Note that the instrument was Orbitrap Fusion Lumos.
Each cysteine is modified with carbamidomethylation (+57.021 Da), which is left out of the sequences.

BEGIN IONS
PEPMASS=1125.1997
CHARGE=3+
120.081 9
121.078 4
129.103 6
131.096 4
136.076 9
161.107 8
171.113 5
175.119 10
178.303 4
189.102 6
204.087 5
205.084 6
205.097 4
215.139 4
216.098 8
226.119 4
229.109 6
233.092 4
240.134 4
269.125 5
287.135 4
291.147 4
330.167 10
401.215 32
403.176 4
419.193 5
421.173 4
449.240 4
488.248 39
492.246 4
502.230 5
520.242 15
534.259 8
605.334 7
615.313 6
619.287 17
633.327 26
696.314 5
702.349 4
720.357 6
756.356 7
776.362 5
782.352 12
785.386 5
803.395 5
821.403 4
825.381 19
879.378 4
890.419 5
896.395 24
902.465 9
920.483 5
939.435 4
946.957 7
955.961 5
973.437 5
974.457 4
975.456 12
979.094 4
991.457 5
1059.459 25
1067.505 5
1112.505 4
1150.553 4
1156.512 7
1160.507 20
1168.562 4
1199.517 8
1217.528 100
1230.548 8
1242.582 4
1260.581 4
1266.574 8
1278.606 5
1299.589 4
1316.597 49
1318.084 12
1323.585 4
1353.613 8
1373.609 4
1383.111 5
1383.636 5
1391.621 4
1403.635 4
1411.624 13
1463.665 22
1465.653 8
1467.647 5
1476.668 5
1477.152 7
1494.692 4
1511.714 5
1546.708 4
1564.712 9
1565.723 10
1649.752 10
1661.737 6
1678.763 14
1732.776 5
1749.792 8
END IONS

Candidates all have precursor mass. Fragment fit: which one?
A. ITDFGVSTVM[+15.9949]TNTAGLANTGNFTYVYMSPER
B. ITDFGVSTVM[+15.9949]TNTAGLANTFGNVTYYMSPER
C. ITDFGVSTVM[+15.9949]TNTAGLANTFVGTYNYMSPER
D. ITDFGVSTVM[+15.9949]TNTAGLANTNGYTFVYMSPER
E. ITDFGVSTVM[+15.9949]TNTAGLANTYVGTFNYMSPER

It's C: ITDFGVSTVM[+15.9949]TNTAGLANTFVGTYNYMSPER.

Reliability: 99%
Fragment assignments:
120.081,immonium F
136.076,immonium Y
171.113,internal GL
175.119,y1
205.097,internal FG
215.139,b2
216.098,internal TN
287.135,y2-NH3
330.167,b3
401.215,y3
419.193,internal DFGV
421.173,internal TDFG
488.248,y4
534.259,b5
605.334,a6
615.313,b6-H2O
619.287,y5
633.327,b6
702.349,b7-H2O
720.357,b7
782.352,y6
803.395,b8-H2O
821.403,b8
896.395,y7
902.465,b9-H2O
1059.459,y8
1067.505,b10
1150.553,b11-H2O
1160.507,y9
1168.562,b11
1199.517,y10-H2O
1217.528,y10
1316.597,y11
1383.636,b13
1463.665,y12
1494.692,b15-NH3
1511.714,b15
1546.708,y13-H2O
1564.712,y13
1565.723,y13 iso1
1661.737,y14-NH3
1678.763,y14
1732.776,y15-NH3
1749.792,y15